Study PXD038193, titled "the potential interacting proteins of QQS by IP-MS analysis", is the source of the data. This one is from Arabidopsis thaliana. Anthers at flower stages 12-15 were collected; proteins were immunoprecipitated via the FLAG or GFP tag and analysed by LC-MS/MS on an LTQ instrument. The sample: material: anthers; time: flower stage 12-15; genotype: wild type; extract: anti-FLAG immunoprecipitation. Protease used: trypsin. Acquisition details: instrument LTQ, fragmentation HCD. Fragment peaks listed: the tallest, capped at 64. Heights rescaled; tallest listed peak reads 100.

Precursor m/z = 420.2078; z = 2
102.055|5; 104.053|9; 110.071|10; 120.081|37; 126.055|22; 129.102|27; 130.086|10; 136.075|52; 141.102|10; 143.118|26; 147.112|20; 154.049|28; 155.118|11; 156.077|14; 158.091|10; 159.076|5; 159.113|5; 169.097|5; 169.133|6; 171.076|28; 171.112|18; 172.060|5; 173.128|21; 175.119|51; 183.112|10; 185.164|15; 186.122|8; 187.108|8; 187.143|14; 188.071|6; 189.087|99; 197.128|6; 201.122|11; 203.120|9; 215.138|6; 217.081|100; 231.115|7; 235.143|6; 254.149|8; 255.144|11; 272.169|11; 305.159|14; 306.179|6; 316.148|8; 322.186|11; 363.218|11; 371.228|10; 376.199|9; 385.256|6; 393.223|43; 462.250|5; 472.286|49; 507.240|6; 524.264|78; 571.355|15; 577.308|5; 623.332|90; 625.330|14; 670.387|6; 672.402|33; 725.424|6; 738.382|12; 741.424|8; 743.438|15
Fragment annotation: y_1 at 175.119, y_2 at 322.186, y_3 at 393.223, y_4 at 524.264, y_5 at 623.332, b_2 at 217.081, b_3 at 316.148, y_1-NH3 at 158.091, y_2-NH3 at 305.159, y_3-NH3 at 376.199, y_4-NH3 at 507.240, a_2 at 189.087, VM-CO internal at 203.120, VM internal at 231.115, E immonium at 102.055, M immonium at 104.053, F immonium at 120.081
First choice: SEVMAFR - 98%
Modifications: none
Molecular formula: C36H58N10O11S
Calculated mass: 838.4007 Da
Precursor error: +0.4 ppm
Intensity explained: 48%
Bonds covered: 5 of 6
Precursor neutral mass: 838.401 Da
Residues the ladder does not order: S1-E2